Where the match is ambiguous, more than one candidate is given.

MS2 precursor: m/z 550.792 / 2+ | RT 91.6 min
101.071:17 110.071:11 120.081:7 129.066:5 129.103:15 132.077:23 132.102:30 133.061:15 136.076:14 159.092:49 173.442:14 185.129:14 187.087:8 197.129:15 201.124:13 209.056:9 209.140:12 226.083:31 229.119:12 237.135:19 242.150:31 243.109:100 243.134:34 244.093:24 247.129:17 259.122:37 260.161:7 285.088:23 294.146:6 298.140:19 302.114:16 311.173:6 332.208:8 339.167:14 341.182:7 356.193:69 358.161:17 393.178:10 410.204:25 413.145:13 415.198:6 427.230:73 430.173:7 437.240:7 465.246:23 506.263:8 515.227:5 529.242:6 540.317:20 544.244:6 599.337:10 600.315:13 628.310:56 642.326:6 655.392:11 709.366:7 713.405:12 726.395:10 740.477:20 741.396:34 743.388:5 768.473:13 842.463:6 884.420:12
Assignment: NQIALWDQL
Probability: 99%
PTMs: none; Elemental formula: C50H77N13O15; Calculated monoisotopic mass: 1099.5662 Da; Cleavages seen: 7 of 8; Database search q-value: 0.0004; Protein's organism: Homo sapiens
Fragment assignments:
| m/z | ion |
|---|---|
| 101.071 | Imm-Q |
| 132.102 | y1 |
| 159.092 | Imm-W |
| 185.129 | internal IA |
| 226.083 | b2-17 |
| 242.150 | y2-18 |
| 243.109 | b2 |
| 243.134 | y2-17 |
| 244.093 | internal DQ |
| 260.161 | y2 |
| 302.114 | internal WD |
| 339.167 | b3-17 |
| 356.193 | b3 |
| 358.161 | y3-17 |
| 410.204 | b4-17 |
| 415.198 | internal LWD |
| 427.230 | b4 |
| 430.173 | internal WDQ |
| 540.317 | b5 |
| 544.244 | y4-17 |
| 709.366 | b6-17 |
| 726.395 | b6 |

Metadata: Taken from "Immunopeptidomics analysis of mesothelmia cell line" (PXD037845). Sample source (organism): Homo sapiens. Enzyme field: none; sample not digested. Data acquired on Orbitrap Fusion.